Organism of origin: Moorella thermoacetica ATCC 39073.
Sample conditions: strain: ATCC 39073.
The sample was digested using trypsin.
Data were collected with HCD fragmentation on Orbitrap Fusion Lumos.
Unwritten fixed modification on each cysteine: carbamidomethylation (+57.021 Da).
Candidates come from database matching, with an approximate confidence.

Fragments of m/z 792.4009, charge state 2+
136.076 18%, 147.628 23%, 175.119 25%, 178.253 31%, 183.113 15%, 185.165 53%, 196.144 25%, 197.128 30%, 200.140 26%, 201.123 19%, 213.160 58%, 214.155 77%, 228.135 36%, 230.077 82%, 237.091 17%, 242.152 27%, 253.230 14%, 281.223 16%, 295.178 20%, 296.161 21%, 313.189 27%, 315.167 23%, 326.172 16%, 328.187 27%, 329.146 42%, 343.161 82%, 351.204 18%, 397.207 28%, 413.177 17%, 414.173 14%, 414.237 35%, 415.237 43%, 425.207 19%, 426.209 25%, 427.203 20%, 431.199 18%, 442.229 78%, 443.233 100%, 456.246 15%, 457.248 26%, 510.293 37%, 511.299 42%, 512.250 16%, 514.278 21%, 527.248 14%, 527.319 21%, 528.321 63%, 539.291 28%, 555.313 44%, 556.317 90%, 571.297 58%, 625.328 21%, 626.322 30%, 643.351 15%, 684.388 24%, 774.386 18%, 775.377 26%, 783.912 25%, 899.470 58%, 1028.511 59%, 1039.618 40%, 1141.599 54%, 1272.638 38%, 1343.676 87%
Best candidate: [-17.0265]-QIAM[+15.9949]LESQLGPNQR
Confidence in the match: fairly high, 90%
Modifications: cyclisation to pyroglutamate on the N-terminus and oxidation on M4; Theoretical neutral mass: 1582.7773 Da; Precursor error: +6.3 ppm; Matched intensity: 16%; Bonds covered: 8 of 13; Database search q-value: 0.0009; Organism: Moorella thermoacetica; Neutral mass: 1582.787 Da; Residues the ladder does not order: Q1-A3, S7-Q8, P11-Q13
Peak identities:
136.076 18% "unassigned", 147.628 23% "unassigned", 175.119 25% "y1", 178.253 31% "unassigned", 183.113 15% "unassigned", 185.165 53% "unassigned", 196.144 25% "unassigned", 197.128 30% "a2", 200.140 26% "unassigned", 201.123 19% "unassigned", 213.160 58% "unassigned", 214.155 77% "unassigned", 228.135 36% "unassigned", 230.077 82% "unassigned", 237.091 17% "unassigned", 242.152 27% "unassigned", 253.230 14% "unassigned", 281.223 16% "unassigned", 295.178 20% "unassigned", 296.161 21% "b3", 313.189 27% "unassigned", 315.167 23% "unassigned", 326.172 16% "unassigned", 328.187 27% "unassigned", 329.146 42% "unassigned", 343.161 82% "unassigned", 351.204 18% "unassigned", 397.207 28% "unassigned", 413.177 17% "unassigned", 414.173 14% "unassigned", 414.237 35% "unassigned", 415.237 43% "unassigned", 425.207 19% "unassigned", 426.209 25% "unassigned", 427.203 20% "unassigned", 431.199 18% "unassigned", 442.229 78% "unassigned", 443.233 100% "unassigned", 456.246 15% "unassigned", 457.248 26% "unassigned", 510.293 37% "unassigned", 511.299 42% "unassigned", 512.250 16% "unassigned", 514.278 21% "y4", 527.248 14% "unassigned", 527.319 21% "unassigned", 528.321 63% "unassigned", 539.291 28% "unassigned", 555.313 44% "unassigned", 556.317 90% "unassigned", 571.297 58% "y5", 625.328 21% "unassigned", 626.322 30% "unassigned", 643.351 15% "unassigned", 684.388 24% "y6", 774.386 18% "unassigned", 775.377 26% "unassigned", 783.912 25% "unassigned", 899.470 58% "y8", 1028.511 59% "y9", 1039.618 40% "unassigned", 1141.599 54% "y10", 1272.638 38% "unassigned", 1343.676 87% "unassigned"